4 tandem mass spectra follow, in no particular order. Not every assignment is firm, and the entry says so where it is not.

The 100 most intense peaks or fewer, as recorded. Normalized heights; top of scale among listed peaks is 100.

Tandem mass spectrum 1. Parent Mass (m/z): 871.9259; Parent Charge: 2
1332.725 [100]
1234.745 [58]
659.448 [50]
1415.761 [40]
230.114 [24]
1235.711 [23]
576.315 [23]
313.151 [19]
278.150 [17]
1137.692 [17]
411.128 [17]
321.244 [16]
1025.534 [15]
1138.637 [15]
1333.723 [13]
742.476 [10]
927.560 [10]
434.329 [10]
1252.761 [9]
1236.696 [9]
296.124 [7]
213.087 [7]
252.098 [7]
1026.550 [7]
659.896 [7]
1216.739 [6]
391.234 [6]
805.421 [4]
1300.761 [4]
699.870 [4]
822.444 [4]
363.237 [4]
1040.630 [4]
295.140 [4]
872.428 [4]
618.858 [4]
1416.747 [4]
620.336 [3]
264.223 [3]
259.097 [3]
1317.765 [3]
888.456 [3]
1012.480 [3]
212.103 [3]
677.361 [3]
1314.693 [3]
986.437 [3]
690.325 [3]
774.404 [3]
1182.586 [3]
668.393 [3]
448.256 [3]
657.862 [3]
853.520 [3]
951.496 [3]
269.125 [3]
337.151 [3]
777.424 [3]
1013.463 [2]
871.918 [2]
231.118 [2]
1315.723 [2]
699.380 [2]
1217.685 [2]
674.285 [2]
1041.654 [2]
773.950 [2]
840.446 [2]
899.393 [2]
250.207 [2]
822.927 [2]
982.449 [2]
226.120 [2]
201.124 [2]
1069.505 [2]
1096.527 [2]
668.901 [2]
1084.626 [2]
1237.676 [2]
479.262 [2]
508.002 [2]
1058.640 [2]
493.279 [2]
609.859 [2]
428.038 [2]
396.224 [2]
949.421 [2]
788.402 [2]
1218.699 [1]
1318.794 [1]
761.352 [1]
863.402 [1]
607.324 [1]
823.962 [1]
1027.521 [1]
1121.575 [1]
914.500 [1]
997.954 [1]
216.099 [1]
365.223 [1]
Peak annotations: 264.223 y2 +LK(+4), 321.244 y3 +G, 434.329 y4 +L, 840.446 y7 +T(ph)PQ, 1025.534 y9 +GQ, 1332.725 y12 +PPL, 230.114 b2 +TQ, 411.128 b3 +T(ph), 742.476 y7-H3PO4, 822.444 y7-H2O, 927.560 y9-H3PO4, 1137.692 y11-H3PO4, 1234.745 y12-H3PO4, 657.862 y12-H2O++, 1415.761 y13-H3PO4, 212.103 b2-H2O, 213.087 b2-NH3, 313.151 b3-H3PO4, 620.336 b6-H3PO4, 677.361 b7-H3PO4, 805.421 b8-H3PO4, 986.437 b9-H3PO4, 226.120 internal PQ, 396.224 internal PLGQ, 493.279 internal PPLGQ, 231.118 b2 iso1, 1333.723 y12 iso1
Top candidate: TQT(ph)PPLGQT(ph)PQLGLK(+4)
Match confidence: 99%
Also possible: none in contention
Modified residues: phosphorylation on T3, phosphorylation on T9 and a SILAC label on K15
Molecular formula: C70H117[2H]4N19O28P2
Cleavages seen: 7 of 14
Organism: Homo sapiens
Order not shown by the fragments: T1-Q2, P4-L6, G7-Q8, T9-Q11, L14-K15

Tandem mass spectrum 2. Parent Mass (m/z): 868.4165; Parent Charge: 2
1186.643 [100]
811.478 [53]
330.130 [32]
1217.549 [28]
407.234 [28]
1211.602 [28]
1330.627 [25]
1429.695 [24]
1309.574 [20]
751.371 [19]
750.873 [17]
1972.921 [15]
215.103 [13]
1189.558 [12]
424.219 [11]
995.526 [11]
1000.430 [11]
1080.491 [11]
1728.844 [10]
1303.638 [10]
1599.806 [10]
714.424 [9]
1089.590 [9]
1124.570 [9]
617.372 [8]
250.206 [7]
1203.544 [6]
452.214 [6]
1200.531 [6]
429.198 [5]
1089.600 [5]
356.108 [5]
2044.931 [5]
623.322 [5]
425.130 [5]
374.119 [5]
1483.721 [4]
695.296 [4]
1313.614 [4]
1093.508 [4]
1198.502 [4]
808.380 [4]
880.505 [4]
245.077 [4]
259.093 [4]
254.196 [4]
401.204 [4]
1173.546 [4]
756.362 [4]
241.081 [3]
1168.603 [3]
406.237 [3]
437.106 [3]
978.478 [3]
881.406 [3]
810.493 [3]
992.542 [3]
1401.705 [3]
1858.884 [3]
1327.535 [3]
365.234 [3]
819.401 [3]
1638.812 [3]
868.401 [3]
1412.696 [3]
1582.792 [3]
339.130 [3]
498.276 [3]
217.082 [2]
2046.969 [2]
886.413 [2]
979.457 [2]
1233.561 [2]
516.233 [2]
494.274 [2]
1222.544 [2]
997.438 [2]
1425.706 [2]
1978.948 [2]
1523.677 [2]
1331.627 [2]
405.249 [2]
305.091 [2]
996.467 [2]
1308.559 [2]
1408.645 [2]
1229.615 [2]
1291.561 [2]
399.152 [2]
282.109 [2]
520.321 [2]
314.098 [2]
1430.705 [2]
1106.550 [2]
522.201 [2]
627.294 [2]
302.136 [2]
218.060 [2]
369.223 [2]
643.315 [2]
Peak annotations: 992.542 y9, 1089.590 y10 +P, 1186.643 y11 +P, 437.106 b4, 282.109 b3-H3PO4, 339.130 b4-H3PO4, 452.214 b5-H3PO4
Top candidate: DS(ph)PGIPPSAGAHQLFR(+6)
Match confidence: 80%
Also possible: none in contention

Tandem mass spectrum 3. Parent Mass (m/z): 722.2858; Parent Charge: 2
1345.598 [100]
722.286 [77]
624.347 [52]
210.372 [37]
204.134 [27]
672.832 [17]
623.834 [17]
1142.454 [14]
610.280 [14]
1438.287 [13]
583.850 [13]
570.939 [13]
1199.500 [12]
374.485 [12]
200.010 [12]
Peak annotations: 1142.454 y9, 722.286 precursor++
Top candidate: WDSLT(ph)GQLS(ph)DR(+6)
Match confidence: 10%
Also possible: WDS(ph)LTGQLS(ph)DR(+6) (10%); WDS(ph)LT(ph)GQLSDR(+6) (5%)
The peaks do not settle the modification site.

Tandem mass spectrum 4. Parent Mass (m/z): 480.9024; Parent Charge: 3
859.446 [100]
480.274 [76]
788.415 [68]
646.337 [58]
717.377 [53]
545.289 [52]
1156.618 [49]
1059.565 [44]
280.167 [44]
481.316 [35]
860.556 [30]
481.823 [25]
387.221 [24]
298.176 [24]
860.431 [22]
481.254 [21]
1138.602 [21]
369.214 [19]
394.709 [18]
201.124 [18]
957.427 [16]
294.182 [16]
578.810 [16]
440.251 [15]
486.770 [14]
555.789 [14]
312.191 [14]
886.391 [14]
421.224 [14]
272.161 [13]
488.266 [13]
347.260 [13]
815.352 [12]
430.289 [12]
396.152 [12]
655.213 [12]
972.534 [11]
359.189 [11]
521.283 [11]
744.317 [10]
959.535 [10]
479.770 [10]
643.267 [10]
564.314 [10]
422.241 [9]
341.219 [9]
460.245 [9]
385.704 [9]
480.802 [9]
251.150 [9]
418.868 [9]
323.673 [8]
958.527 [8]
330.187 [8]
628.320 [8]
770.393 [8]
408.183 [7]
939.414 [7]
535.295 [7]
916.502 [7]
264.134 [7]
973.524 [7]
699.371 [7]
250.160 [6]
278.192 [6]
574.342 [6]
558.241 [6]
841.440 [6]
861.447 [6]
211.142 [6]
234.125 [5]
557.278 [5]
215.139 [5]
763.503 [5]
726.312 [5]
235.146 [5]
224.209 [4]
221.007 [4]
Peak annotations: 643.267 y5, 744.317 y6 +T, 815.352 y7 +A, 408.183 y7++, 886.391 y8 +A, 957.427 y9 +A, 418.868 y12+++ +PSI, 250.160 y2-H3PO4, 387.221 y3-H3PO4, 488.266 y4-H3PO4, 545.289 y5-H3PO4, 646.337 y6-H3PO4, 726.312 y6-H2O, 323.673 y6-H3PO4++, 717.377 y7-H3PO4, 359.189 y7-H3PO4++, 788.415 y8-H3PO4, 394.709 y8-H3PO4++, 859.446 y9-H3PO4, 939.414 y9-H2O, 972.534 y10-H3PO4, 486.770 y10-H3PO4++, 1059.565 y11-H3PO4, 1156.618 y12-H3PO4, 578.810 y12-H3PO4++, 201.124 internal SI, 272.161 internal SIA, 280.167 internal PSI-H2O, 298.176 internal PSI, 369.214 internal PSIA, 440.251 internal PSIAA
Top candidate: SVPSIAAATGTHS(ph)R(+6)
Match confidence: 95%
Also possible: SVPSIAAATGT(ph)HSR(+6) (5%)
The peaks do not settle the modification site.
Modified residues: phosphorylation on S13 and a heavy SILAC label on R14
Molecular formula: C50[13C]6H96N19O23P
Cleavages seen: 6 of 13
Organism: Homo sapiens
Order not shown by the fragments: S1-V2, P3-I5, G10-R14

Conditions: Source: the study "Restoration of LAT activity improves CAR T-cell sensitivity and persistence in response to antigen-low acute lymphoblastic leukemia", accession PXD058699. Species of origin: Homo sapiens. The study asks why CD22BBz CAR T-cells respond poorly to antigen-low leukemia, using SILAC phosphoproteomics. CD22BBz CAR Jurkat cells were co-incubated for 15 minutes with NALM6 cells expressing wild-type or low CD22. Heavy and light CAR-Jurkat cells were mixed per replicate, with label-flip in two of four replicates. Cleaved with trypsin. These spectra were measured on Q Exactive HF-X. Multiply charged fragments may be listed at their singly charged m/z, since the data were charge-deconvoluted.